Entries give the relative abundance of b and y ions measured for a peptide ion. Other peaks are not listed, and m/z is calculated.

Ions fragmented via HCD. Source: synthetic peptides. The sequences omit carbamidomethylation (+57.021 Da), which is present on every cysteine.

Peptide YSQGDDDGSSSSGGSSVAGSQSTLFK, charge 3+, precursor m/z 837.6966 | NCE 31
147.1128 0.23 (y1); 251.1026 0.11 (b2); 294.1812 0.26 (y2); 362.2054 0.02 (y6^2); 379.1612 0.05 (b3)
405.7214 0.01 (y7^2); 407.2653 0.15 (y3); 436.1827 0.05 (b4); 469.7507 0.04 (y9^2); 508.3130 0.11 (y4)
519.2849 0.05 (y10^2); 551.2096 0.06 (b5); 595.3450 0.14 (y5); 606.3170 0.10 (y12^2); 666.2366 0.09 (b6)
723.4036 0.80 (y6); 781.2635 0.08 (b7); 810.4356 0.21 (y7); 837.4025 0.99 (y18^2); 838.2850 0.06 (b8)
867.4570 1.00 (y8); 925.3170 0.09 (b9); 938.4942 0.96 (y9); 1037.5626 0.13 (y10); 1099.3811 0.04 (b11)
1124.5946 0.06 (y11); 1174.5096 0.01 (y25^2); 1186.4131 0.04 (b12); 1211.6266 0.02 (y12); 1268.6481 0.06 (y13)
1300.4561 0.03 (b14); 1325.6696 0.02 (y14); 1474.5200 0.03 (b16); 1499.7336 0.01 (y16)

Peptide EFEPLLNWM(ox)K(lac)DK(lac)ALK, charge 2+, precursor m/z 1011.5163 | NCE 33
147.1128 0.32 (y1); 260.1969 0.24 (y2); 277.1183 0.61 (b2); 331.2340 0.28 (y3); 406.1609 0.16 (b3)
503.2137 0.04 (b4); 531.3501 0.44 (y4); 590.3076 0.07 (y8^2); 616.2977 0.10 (b5); 646.3770 0.33 (y5)
647.3290 0.06 (y9^2); 703.8710 0.04 (y10^2); 729.3818 0.10 (b6); 760.4131 0.03 (y11^2); 808.9395 0.52 (y12^2)
843.4247 0.05 (b7); 846.4931 0.49 (y6); 873.4608 0.03 (y13^2); 938.4635 0.03 (b14^2); 993.5285 0.46 (y7)
1179.6078 0.62 (y8); 1293.6508 1.00 (y9); 1406.7349 0.48 (y10); 1519.8188 0.11 (y11); 1616.8716 0.32 (y12)

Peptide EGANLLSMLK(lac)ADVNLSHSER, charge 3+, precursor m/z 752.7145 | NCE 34
175.1190 0.24 (y1); 187.0713 0.04 (b2); 391.1936 0.04 (y3); 615.2845 0.14 (y5); 664.3337 0.07 (y11^2)
720.8757 0.06 (y12^2); 728.3686 0.06 (y6); 816.3920 1.00 (b8); 829.9120 0.06 (y14^2); 842.4115 0.21 (y7)
941.4799 0.11 (y8); 1056.5068 0.20 (y9); 1127.5439 0.32 (y10); 1327.6600 0.12 (y11); 1440.7441 0.07 (y12)